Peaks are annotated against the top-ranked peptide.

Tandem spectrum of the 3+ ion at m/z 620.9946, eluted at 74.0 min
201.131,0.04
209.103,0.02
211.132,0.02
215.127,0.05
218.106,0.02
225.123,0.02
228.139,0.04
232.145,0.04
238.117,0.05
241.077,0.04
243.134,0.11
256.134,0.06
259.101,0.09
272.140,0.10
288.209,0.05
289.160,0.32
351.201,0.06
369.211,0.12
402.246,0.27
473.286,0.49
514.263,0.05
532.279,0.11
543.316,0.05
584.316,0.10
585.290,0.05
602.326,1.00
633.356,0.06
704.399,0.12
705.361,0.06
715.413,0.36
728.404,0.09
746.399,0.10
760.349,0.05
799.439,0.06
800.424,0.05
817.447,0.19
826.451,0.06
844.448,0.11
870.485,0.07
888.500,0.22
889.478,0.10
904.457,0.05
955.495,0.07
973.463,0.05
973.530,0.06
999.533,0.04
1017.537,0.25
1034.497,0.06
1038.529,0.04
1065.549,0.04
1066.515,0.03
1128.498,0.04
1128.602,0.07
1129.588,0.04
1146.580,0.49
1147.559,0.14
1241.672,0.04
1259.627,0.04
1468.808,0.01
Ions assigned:
- y3 +GGR, 289.160
- y4 +L, 402.246
- y5 +A, 473.286
- y6 +E, 602.326
- y7 +I, 715.413
- y8 +E, 844.448
- b4, 369.211
- b7 +IYT, 746.399
- b8 +A, 817.447
- b9 +A, 888.500
- b10 +E, 1017.537
- b11 +E, 1146.580
- b12 +I, 1259.627
- y3-NH3, 272.140
- y6-H2O, 584.316
- y6-NH3, 585.290
- y8-H2O, 826.451
- y9-H2O, 955.495
- y10-NH3^2, 514.263
- b4-H2O, 351.201
- b7-H2O, 728.404
- b8-H2O, 799.439
- b9-H2O, 870.485
- b10-H2O, 999.533
- internal EI-H2O, 225.123
- internal EI, 243.134
- internal PGTIY, 532.279
Possible sequences:
1. LPGTIYTAAEEIEALGGR (98%)
Mods: none
Theoretical neutral mass: 1859.9629 Da
Precursor error: -0.5 ppm
Intensity explained: 75%
Backbone bonds with an ion: 10 of 17
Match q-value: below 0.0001
Stretches of unproven order: L1-T4, I5-T7, G16-R18

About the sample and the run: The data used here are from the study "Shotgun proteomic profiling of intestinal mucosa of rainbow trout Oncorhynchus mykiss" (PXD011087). Sample origin: Oncorhynchus mykiss. Experimental condition: material: posterior intestinal mucosa; treatment: Yersinia ruckeri biotype 2 (A7959-11) bath exposure; time: 3 days post exposure; extract: FASP tryptic digest. For digestion, trypsin was used. Data were collected on TripleTOF 5600.